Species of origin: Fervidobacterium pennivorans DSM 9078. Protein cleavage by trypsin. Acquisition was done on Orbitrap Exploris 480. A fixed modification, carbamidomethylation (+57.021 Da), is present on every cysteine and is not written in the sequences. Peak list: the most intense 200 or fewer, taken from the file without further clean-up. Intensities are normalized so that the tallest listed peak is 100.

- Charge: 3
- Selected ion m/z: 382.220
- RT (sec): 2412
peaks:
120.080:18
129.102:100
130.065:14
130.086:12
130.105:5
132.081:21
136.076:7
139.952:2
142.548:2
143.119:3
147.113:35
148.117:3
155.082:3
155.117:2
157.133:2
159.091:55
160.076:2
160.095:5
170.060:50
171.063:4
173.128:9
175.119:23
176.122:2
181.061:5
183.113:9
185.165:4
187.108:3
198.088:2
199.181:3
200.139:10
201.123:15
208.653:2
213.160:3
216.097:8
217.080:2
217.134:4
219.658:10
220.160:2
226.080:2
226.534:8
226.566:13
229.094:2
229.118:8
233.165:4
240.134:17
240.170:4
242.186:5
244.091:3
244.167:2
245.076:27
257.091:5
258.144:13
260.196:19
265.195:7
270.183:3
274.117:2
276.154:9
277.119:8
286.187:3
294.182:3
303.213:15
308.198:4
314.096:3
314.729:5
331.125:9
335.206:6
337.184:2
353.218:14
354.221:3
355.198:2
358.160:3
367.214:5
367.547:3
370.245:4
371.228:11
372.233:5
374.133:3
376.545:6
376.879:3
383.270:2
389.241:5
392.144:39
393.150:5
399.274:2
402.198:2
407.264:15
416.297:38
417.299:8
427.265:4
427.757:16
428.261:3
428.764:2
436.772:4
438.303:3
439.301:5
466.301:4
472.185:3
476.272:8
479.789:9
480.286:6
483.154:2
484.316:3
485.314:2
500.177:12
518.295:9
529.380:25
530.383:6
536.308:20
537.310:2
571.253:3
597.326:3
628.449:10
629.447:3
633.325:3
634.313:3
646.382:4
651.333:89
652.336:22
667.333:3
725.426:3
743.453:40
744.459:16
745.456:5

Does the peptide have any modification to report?
Negative.

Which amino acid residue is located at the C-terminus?
R = arginine.

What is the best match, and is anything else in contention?
WSQDVILKR (near certain)

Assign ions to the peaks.
159.091 W immonium | 160.095 W immonium iso1 | 175.119 y1 | 176.122 y1 iso1 | 200.139 y3-NH3 2+ | 208.653 y3 2+ | 265.195 y4 2+ | 274.117 b2 | 286.187 y2-NH3 | 303.213 y2 | 314.729 y5 2+ | 331.125 int(SQD) | 376.545 precursor-NH3 3+ | 376.879 precursor-NH3 3+ iso1 | 399.274 y3-NH3 | 416.297 y3 | 417.299 y3 iso1 | 427.265 y7-H2O 2+ | 427.757 y7-NH3 2+ | 428.261 y7-NH3 2+ iso1 | 428.764 y7-NH3 2+ iso2 | 479.789 y8 2+ | 480.286 y8 2+ iso1 | 500.177 b4-NH3 | 529.380 y4 | 530.383 y4 iso1 | 628.449 y5 | 629.447 y5 iso1

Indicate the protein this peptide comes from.
Oxidoreductase, aryl-alcohol dehydrogenase like protein (Ferpe_1197, H9UCP2), residues 224 to 232.